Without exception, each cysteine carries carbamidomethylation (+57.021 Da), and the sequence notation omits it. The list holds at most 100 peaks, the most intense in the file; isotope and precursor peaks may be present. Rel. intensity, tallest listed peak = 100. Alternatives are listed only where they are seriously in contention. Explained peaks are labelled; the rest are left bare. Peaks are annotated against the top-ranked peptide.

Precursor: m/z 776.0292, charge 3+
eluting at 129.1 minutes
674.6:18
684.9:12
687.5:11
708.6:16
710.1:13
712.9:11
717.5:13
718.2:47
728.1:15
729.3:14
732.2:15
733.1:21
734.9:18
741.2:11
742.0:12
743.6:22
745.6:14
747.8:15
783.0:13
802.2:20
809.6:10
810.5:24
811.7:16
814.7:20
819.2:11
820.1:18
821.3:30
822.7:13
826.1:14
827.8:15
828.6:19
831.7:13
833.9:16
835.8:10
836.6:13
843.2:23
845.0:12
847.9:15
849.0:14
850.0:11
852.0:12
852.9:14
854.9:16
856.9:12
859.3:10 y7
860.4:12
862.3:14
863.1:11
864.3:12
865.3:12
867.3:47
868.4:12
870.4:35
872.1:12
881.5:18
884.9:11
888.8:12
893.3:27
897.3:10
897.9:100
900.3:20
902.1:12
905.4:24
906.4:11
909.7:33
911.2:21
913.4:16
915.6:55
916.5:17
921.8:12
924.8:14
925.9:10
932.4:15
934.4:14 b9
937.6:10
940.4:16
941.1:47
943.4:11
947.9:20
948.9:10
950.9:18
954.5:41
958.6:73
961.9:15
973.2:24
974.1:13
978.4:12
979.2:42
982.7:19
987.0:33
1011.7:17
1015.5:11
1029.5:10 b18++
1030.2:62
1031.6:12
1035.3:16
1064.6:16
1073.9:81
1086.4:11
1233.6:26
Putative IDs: {"DAALAEAYEYLEKGEYQLSY": "good"}
Calculated monoisotopic mass: 2325.0689 Da; Error: -1.3 ppm; Intensity explained: 2%; Cleavages seen: 3 of 19; From protein: Probable mitochondrial import receptor subunit tom70 (tom70, O14217); Residues: 310-329; Taxon: Schizosaccharomyces pombe; Observed mass: 2325.066 Da; Order not shown by the fragments: D1-E9, Y10-K13, G14-L18, S19-Y20

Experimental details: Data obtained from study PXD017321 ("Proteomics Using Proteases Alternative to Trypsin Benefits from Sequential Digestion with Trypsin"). This one is from Schizosaccharomyces pombe OY26. Sample details: strain: oy26; material: whole cell lysate; extract: in-gel digest with AspN. The sample was digested using Asp-N. For these measurements the instrument was LTQ Orbitrap Elite and fragmentation was done by CID. Expect fragment mass errors of up to 0.5 m/z.